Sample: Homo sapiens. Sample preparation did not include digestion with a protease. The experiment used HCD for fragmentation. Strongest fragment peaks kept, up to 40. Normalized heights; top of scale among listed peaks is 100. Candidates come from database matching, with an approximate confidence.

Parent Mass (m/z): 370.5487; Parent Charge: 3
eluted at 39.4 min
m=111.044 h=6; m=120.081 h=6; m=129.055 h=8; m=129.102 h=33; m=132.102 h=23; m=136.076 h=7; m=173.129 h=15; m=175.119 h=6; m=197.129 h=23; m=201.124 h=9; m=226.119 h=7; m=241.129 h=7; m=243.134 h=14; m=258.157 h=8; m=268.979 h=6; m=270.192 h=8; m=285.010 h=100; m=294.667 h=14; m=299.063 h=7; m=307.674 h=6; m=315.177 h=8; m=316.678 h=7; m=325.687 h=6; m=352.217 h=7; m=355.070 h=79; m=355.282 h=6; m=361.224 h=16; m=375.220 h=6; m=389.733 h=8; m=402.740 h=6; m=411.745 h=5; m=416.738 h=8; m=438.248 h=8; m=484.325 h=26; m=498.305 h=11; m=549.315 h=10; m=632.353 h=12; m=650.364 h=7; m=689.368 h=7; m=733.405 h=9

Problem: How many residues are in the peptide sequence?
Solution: 9 amino acid residues.

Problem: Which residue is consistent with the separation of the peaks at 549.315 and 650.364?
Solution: Delta = 101.049; match: threonine (T) (residue mass 101.048).

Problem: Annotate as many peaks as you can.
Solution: 132.102 is y1 +L | 258.157 is b2 +TR | 549.315 is b4 +YK | 650.364 is b5 +T | 325.687 is b5(2+) | 375.220 is b6(2+) +V | 243.134 is y2-17 | 241.129 is b2-17 | 632.353 is b5-18 | 316.678 is b5-18(2+) | 416.738 is b7-18(2+) | 136.076 is immonium Y

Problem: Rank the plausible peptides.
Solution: TRYKTVTQL (0.99)

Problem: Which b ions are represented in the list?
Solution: b2, b4, b5 and b6.

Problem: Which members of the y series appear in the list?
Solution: y1.

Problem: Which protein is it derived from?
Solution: EMILIN-2 (EMILIN2, Q9BXX0), residues 97 to 105.

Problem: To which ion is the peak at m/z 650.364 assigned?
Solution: Ion b5 is the peak at m/z 650.364: the first 5 residues (TRYKT), charge 1+.